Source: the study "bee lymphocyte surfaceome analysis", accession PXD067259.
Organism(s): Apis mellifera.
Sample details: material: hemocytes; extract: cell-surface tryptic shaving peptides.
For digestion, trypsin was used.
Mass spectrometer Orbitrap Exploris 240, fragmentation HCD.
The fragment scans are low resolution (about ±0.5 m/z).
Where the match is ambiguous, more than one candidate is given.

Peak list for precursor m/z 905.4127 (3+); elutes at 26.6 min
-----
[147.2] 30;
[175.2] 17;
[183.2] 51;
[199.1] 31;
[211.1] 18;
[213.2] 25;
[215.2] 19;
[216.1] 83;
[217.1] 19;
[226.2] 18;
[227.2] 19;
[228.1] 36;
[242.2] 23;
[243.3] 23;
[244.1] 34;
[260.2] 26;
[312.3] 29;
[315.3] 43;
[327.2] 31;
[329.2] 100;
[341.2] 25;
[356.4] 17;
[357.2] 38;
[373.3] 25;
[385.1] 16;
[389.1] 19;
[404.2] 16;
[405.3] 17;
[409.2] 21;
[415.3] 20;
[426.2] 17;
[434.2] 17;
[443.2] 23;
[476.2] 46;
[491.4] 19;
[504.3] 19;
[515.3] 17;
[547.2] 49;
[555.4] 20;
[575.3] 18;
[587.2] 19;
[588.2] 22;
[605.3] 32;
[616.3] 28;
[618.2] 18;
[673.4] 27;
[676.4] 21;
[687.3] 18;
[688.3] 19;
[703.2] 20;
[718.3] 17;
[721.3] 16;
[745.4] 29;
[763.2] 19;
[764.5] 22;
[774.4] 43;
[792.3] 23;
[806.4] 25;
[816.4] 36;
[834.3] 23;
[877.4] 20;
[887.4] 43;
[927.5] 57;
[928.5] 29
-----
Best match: LNENEEIIESEEN[+0.9840]DKPEIGSDGPR
Match probability: 55%
Not ruled out: LNEN[+0.9840]EEIIESEENDKPEIGSDGPR, probability 20%; something unlisted, probability 25%
Neutral mass: 2713.216 Da
What each peak is for the leading candidate: 175.2 y1, 211.1 b2-NH3, 228.1 b2, 329.2 y3, 357.2 b3, 426.2 y4-H2O, 588.2 y6, 816.4 y15++, 927.5 y9, 928.5 y9 isotope